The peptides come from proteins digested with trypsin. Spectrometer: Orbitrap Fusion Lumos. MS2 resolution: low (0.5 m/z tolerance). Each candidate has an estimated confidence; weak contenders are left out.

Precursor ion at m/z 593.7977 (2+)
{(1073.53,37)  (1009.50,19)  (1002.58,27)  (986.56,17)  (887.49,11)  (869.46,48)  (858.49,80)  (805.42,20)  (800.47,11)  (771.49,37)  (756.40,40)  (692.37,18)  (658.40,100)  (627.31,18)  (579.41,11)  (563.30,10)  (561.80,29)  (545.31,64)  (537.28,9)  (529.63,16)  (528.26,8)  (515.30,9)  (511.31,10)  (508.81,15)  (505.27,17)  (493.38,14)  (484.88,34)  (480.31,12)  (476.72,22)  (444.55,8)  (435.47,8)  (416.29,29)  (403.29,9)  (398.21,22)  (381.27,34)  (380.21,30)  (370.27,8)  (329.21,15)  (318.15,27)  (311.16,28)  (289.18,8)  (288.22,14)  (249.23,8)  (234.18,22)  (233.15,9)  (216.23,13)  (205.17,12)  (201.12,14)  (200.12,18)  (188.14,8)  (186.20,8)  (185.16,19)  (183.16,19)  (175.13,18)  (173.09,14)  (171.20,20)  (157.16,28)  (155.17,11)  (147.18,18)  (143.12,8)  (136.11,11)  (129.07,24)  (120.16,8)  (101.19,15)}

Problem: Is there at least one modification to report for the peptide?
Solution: Yes, it bears oxidation on M3 and oxidation on M6.

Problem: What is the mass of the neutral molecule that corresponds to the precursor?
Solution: Computed: 1185.581 Da. Method: (m/z − 1.00728) × 2.

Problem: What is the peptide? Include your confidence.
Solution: LGM[+15.9949]LEM[+15.9949]VFSK
Est. probability: 99%
Next best: none

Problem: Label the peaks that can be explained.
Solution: 120.16 immonium F; 129.07 y1-H2O; 143.12 a2; 147.18 y1; 171.20 b2; 234.18 y2; 318.15 b3; 381.27 y3; 403.29 a4; 435.47 y7²⁺; 480.31 y4; 508.81 y8²⁺; 528.26 y9-H2O²⁺; 537.28 y9²⁺; 627.31 y5; 756.40 y6; 869.46 y7; 1073.53 y9

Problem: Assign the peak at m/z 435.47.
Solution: The peak at m/z 435.47 belongs to y7²⁺, i.e. the last 7 residues (LEMVFSK), charge 2+.